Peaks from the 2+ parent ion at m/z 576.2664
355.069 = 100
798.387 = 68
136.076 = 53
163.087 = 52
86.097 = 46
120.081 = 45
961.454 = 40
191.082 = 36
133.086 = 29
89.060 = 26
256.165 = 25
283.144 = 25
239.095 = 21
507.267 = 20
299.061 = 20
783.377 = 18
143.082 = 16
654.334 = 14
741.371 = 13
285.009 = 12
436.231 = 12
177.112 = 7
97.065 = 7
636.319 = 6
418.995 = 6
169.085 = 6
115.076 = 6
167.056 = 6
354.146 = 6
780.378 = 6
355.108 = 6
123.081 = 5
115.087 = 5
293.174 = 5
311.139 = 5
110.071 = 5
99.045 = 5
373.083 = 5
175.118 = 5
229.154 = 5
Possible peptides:
- (carb)-FYGSFAFNR (confidence 0.99)
Modifications: carbamylation on the N-terminus | Calculated mass: 1150.5196 Da | Precursor error: -1.2 ppm | Bonds covered: 7 of 8 | Taxon: Homo sapiens | Measured neutral mass: 1150.518 Da
Identified fragments: 120.081 is immonium F, 136.076 is immonium Y, 163.087 is a1, 175.118 is y1, 191.082 is b1, 354.146 is b2, 436.231 is y3, 507.267 is y4, 654.334 is y5, 741.371 is y6, 780.378 is y7-H2O, 798.387 is y7, 961.454 is y8

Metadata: Derived from Homo sapiens. The sample: strain: U2OS; extract: His10-SUMO-2 conjugate purification (denaturing). The protease used was trypsin. MS2 fragmentation method: HCD.